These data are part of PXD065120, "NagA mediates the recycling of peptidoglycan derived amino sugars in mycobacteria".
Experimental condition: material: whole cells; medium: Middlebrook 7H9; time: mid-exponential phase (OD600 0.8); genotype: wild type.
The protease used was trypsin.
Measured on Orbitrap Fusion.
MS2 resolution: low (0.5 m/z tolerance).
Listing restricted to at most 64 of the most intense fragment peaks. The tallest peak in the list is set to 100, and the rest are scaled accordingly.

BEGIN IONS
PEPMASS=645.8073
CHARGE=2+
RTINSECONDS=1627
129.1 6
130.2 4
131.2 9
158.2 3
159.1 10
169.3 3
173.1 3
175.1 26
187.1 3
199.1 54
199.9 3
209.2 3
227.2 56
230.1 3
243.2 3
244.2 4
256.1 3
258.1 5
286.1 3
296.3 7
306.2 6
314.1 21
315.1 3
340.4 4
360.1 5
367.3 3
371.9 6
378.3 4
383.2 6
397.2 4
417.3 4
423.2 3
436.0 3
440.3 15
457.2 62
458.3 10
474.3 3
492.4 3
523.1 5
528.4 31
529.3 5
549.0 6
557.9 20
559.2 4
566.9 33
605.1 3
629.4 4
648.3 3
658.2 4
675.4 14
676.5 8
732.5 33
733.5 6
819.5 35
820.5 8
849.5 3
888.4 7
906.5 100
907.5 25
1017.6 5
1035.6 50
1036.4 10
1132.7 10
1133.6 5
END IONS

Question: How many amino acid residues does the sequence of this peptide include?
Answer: It contains 13 residues.

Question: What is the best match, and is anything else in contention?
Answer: SAPESSGFAPGQR, 0.99

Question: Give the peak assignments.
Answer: 906.5 y9+, 457.2 y4+, 1035.6 y10+, 819.5 y8+, 566.9 y11++, 732.5 y7+, 528.4 y5+, 175.1 y1+, 907.5 y9+ 13C, 557.9 y11-H2O++, 440.3 y4-NH3+, 675.4 y6+, 458.3 y4+ 13C, 1036.4 y10+ 13C, 1132.7 y11+, 159.1 b2+, 131.2 a2+, 676.5 y6+ 13C, 820.5 y8+ 13C, 888.4 y9-H2O+, 733.5 y7+ 13C, 1017.6 y10-H2O+, 529.3 y5+ 13C, 1133.6 y11+ 13C, 559.2 b6+, 158.2 y1-NH3+, 256.1 b3+, 367.3 b4-H2O+

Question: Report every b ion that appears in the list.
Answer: b2, b3 and b6.

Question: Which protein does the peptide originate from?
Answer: Oxidoreductase, zinc-binding dehydrogenase family protein (MSMEG_0097, A0QNM5), residues 70 to 82.